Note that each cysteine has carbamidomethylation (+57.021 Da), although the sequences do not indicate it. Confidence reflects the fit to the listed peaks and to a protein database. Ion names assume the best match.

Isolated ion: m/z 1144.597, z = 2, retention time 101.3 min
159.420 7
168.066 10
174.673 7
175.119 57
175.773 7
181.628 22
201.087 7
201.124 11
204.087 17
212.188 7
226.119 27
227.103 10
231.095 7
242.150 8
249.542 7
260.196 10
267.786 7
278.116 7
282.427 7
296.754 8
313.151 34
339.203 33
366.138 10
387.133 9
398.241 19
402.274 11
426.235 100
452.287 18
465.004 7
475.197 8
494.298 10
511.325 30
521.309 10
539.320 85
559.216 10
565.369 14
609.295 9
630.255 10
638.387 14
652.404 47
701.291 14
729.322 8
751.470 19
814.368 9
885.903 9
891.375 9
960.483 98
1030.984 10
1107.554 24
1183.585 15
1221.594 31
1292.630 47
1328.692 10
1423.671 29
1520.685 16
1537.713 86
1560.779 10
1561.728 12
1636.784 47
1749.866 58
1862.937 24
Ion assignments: 226.119: int(PQ) | 227.103: int(PE) | 242.150: int(QL) | 260.196: y2 | 313.151: b3 | 339.203: int(PQL) | 387.133: int(PEC) | 398.241: a4 | 402.274: y4 | 426.235: b4 | 452.287: int(PQLI) | 511.325: a5 | 521.309: b5-H2O | 539.320: b5 | 559.216: int(PECTA) | 565.369: int(PQLIL) | 630.255: int(PECTAA) | 652.404: b6 | 751.470: b7 | 960.483: y9 | 1107.554: y10 | 1221.594: y11 | 1292.630: y12 | 1328.692: b12 | 1423.671: y13 | 1520.685: y14-NH3 | 1537.713: y14 | 1636.784: y15 | 1749.866: y16 | 1862.937: y17
Suggested sequence: SPQLILVNMANFPECTAAAIK
Probability correct: 99%
Modifications: only the fixed ones
Theoretical neutral mass: 2287.1705 Da
Matched intensity: 74%
Bonds covered: 12 of 20
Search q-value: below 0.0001
Neutral mass: 2287.179 Da
Order not shown by the fragments: S1-Q3, P13-A17, I20-K21

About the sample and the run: Sample source (organism): Cricetulus griseus. Recorded for this sample: strain: CHO-K1GS (non-antibody producing); material: cell pellet; medium: CD FortiCHO with 4 mM L-glutamine; treatment: cycloheximide before harvest; dose: 100 µg/ml for 5 min; time: 96 h (exponential phase). For digestion, trypsin was used. Fragmentation: HCD; instrument: Orbitrap Eclipse.